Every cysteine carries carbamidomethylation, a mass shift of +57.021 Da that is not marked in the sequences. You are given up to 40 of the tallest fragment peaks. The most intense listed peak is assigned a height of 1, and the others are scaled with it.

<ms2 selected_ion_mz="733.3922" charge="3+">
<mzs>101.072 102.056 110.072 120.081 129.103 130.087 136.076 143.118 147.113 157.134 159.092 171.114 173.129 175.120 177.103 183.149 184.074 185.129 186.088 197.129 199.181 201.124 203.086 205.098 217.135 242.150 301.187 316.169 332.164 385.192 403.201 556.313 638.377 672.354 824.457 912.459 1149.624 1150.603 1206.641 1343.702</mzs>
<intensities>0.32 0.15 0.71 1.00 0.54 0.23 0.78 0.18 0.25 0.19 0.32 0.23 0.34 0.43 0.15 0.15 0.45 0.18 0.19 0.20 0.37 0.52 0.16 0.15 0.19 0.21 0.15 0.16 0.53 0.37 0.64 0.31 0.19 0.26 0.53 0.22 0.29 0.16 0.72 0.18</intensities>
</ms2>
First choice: GAIGSGIADLHGPLDWGLGHVR - highly likely
Modified residues: none | Theoretical neutral mass: 2197.1392 Da | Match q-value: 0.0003 | Protein: Phospho-2-dehydro-3-deoxyheptonate aldolase (aro-8, P80576)
What each peak is: 101.07 = a2, 110.07 = immonium H, 159.09 = immonium W, 175.12 = y1, 242.15 = b3, 556.31 = b7, 638.38 = y6, 672.35 = y12²⁺, 824.46 = y7, 1149.62 = y10, 1206.64 = y11, 1343.70 = y12

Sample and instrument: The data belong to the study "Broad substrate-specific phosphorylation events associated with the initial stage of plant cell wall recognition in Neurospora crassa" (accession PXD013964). Taxonomy: Neurospora crassa. The protease here was trypsin. The peptides were measured on Q Exactive.